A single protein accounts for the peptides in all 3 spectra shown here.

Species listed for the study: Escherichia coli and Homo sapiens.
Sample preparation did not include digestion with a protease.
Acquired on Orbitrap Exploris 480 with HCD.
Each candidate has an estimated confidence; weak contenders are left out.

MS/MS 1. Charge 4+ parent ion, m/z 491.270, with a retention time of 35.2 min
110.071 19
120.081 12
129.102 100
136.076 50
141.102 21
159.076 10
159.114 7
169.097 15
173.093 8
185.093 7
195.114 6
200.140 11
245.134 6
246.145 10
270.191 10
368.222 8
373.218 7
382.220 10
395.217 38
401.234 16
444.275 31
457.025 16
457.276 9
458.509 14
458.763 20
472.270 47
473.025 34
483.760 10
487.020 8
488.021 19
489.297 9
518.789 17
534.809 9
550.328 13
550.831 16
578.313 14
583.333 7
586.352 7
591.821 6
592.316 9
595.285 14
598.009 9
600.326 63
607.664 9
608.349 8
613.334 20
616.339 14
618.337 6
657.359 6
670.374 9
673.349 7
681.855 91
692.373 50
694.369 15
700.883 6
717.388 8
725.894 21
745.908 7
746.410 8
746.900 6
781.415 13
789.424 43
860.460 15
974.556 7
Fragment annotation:
* 518.789 = y8++
* 600.326 = y9++ +Y
* 681.855 = y10++ +Y
* 745.908 = y11++ +K
* 781.415 = y12++ +A
* 270.191 = b2 +RI
* 401.234 = b3 +M
* 472.270 = b4 +A
* 382.220 = b6++ +KY
* 592.316 = b9++ +YTR
* 395.217 = b9+++
* 591.821 = y9-NH3++
* 673.349 = y10-NH3++
* 583.333 = b5-NH3
* 746.410 = b6-NH3
* 373.218 = b6-H2O++
* 444.275 = a4
* 487.020 = parent-NH3++++
* 136.076 = imm. Y
Interpretation: RIMAKYYTRITMKRM - 99%

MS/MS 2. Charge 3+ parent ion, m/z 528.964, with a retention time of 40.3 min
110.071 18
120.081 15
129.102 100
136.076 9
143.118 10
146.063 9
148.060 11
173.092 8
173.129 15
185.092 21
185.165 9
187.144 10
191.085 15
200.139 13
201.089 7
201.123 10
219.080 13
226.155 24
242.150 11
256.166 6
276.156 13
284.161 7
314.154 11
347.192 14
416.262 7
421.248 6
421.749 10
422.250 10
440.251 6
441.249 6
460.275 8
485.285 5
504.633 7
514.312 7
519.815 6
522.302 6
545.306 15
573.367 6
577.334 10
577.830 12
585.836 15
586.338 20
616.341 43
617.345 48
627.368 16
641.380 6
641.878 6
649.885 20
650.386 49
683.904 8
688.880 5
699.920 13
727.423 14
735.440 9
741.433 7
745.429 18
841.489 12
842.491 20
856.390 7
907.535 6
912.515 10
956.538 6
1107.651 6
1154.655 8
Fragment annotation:
* 148.060 = y1 +E
* 276.156 = y2 +K
* 347.192 = y3 +A
* 460.275 = y4 +I
* 573.367 = y5 +L
* 912.515 = y8 +TTH
* 1154.655 = y10 +NK
* 577.830 = y10++
* 627.368 = y11++ +V
* 683.904 = y12++ +L
* 727.423 = y13++ +S
* 485.285 = y13+++
* 219.080 = b2 +MS
* 314.154 = b3-H2O
* 191.085 = a2
* 110.071 = imm. H
Interpretation: MSLVNKTTHLIAKE - 99%

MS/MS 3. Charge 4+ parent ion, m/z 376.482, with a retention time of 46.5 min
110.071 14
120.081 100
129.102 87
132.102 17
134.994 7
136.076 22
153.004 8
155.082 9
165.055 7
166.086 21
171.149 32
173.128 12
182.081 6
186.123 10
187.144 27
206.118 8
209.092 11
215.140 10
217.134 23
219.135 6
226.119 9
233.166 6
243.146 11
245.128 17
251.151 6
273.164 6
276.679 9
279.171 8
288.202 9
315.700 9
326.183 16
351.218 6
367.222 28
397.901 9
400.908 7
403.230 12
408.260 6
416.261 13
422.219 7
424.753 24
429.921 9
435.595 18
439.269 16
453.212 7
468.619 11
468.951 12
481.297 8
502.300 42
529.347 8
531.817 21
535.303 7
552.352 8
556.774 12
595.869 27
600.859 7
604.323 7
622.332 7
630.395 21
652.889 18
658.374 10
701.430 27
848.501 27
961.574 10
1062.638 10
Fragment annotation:
* 132.102 = y1 +L
* 288.202 = y2 +R
* 403.230 = y3 +D
* 502.300 = y4 +V
* 630.395 = y5 +K
* 315.700 = y5++
* 701.430 = y6 +A
* 351.218 = y6++
* 848.501 = y7 +F
* 424.753 = y7++
* 961.574 = y8 +I
* 481.297 = y8++
* 1062.638 = y9 +T
* 531.817 = y9++
* 595.869 = y10++ +K
* 652.889 = y11++ +N
* 435.595 = y11+++
* 468.619 = y12+++ +V
* 171.149 = a2
* 187.144 = internal TI-CO
* 215.140 = internal TI
* 243.146 = internal NK
* 120.081 = imm. F
* 468.951 = y12+++ isotope
Interpretation: VVNKTIFAKVDRL - 99%

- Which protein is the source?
  26S proteasome non-ATPase regulatory subunit 12 (PSMD12, O00232, Homo sapiens).

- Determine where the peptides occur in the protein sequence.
  RIMAKYYTRITMKRM (364-378), VVNKTIFAKVDRL (397-409), MSLVNKTTHLIAKE (436-449).

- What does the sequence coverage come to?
  covered=42; length=456 residues; coverage=9%